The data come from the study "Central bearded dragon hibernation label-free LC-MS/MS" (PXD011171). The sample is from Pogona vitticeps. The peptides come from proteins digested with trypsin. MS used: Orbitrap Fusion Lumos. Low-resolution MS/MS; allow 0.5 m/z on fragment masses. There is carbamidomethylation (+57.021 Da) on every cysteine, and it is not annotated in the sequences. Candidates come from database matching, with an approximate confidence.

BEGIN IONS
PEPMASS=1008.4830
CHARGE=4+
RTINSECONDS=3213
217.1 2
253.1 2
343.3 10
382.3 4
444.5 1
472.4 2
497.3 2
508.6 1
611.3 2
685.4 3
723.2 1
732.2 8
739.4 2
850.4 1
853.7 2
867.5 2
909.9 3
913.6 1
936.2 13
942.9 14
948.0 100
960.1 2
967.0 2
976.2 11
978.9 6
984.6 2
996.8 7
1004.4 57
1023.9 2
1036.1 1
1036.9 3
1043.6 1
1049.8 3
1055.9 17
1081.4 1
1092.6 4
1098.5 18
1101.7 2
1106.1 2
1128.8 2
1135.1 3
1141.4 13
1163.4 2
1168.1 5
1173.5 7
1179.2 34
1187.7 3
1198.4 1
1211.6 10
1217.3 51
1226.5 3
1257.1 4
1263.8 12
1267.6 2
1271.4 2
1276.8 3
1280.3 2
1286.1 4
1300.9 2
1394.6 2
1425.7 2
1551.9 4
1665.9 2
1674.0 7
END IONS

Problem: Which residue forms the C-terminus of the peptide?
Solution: R = arginine.

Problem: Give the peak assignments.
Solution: 685.4 = y6+, 343.3 = y6++, 853.7 = y15++, 909.9 = y16++ +L, 1023.9 = y18++ +KV, 936.2 = y25+++, 1055.9 = y29+++, 1179.2 = y32+++ +NQQ, 1217.3 = y33+++ +D, 382.3 = b3+ +MLH, 497.3 = b4+ +D, 1098.5 = b10+, 1226.5 = b11+ +Q, 1163.4 = b21++, 1674.0 = b30++, 984.6 = b18-H2O++, 217.1 = a2+, 732.2 = y13++ or y19+++, 1211.6 = y33-H2O+++ or y33-NH3+++, 1004.4 = parent-H2O++++

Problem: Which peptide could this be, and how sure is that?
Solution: MLHDNQQGSSQPRQSGSFKVLQDMVSEESDGRPVTR (very high, 99%)

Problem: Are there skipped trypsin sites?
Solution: The sequence shows 2: after R13 and K19.